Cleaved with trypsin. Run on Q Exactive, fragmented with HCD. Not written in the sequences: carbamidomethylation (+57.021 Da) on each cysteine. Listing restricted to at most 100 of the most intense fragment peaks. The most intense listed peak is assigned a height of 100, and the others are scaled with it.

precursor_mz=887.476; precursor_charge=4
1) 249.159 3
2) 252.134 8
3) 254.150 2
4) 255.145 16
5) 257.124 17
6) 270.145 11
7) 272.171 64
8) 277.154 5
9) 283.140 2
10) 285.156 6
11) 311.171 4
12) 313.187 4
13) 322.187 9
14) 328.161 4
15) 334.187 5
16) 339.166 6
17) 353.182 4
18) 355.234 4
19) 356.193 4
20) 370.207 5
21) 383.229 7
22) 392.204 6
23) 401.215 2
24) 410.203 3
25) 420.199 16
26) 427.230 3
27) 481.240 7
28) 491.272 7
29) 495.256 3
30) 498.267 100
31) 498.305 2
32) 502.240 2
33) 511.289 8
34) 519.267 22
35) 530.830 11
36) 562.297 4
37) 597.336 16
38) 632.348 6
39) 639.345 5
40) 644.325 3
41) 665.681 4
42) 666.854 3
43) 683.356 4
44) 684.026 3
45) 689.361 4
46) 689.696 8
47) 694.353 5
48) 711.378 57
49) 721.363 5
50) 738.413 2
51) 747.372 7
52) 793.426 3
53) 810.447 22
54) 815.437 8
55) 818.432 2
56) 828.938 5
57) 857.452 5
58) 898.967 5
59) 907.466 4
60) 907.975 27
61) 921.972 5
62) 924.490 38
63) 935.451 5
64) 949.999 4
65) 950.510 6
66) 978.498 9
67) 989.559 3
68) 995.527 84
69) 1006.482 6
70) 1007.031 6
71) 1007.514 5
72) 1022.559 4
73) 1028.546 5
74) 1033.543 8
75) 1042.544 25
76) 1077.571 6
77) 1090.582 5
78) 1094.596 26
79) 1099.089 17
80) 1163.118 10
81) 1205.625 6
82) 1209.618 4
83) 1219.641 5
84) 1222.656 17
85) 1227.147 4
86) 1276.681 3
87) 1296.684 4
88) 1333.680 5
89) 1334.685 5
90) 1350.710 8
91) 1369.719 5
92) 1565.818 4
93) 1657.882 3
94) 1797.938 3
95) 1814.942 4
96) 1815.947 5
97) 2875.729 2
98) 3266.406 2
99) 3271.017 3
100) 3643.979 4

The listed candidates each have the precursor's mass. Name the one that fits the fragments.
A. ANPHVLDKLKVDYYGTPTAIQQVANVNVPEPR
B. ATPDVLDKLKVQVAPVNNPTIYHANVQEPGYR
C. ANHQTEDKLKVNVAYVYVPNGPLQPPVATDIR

The answer is A, ANPHVLDKLKVDYYGTPTAIQQVANVNVPEPR. The counts of b and y ions that match are 27 for A, 2 for B and 2 for C.

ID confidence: 99%
Assigned peaks: 272.171 is y2+, 401.215 is y3+, 498.267 is y4+, 597.336 is y5+, 711.378 is y6+, 356.193 is y6++, 810.447 is y7+, 924.490 is y8+, 995.527 is y9+, 1094.596 is y10+, 1222.656 is y11+, 1350.710 is y12+, 283.140 is b3+, 420.199 is b4+, 519.267 is b5+, 632.348 is b6+, 747.372 is b7+, 828.938 is b14++, 857.452 is b15++, 1814.942 is b16+, 907.975 is b16++, 1007.031 is b18++, 1042.544 is b19++, 1099.089 is b20++, 1163.118 is b21++, 1227.147 is b22++, 1276.681 is b23++, 481.240 is y4-NH3+, 694.353 is y6-NH3+, 793.426 is y7-NH3+, 907.466 is y8-NH3+, 978.498 is y9-NH3+, 1077.571 is y10-NH3+, 1205.625 is y11-NH3+, 1333.680 is y12-NH3+, 666.854 is y12-H2O++, 502.240 is b5-NH3+, 898.967 is b16-H2O++, 1033.543 is b19-H2O++, 1090.582 is b20-NH3++, 255.145 is a3+, 392.204 is a4+, 491.272 is a5+, 252.134 is internal PTA-H2O, 257.124 is internal QQ, 270.145 is internal PTA, 285.156 is internal VAN, 311.171 is internal NVP, 313.187 is internal AIQ, 328.161 is internal NVN, 334.187 is internal PHV, 370.207 is internal IQQ, 383.229 is internal PTAI, 427.230 is internal QQVA, 511.289 is internal PTAIQ, 562.297 is internal PHVLD, 639.345 is internal PTAIQQ, 1334.685 is y12-NH3+ 13C, 1815.947 is b16+ 13C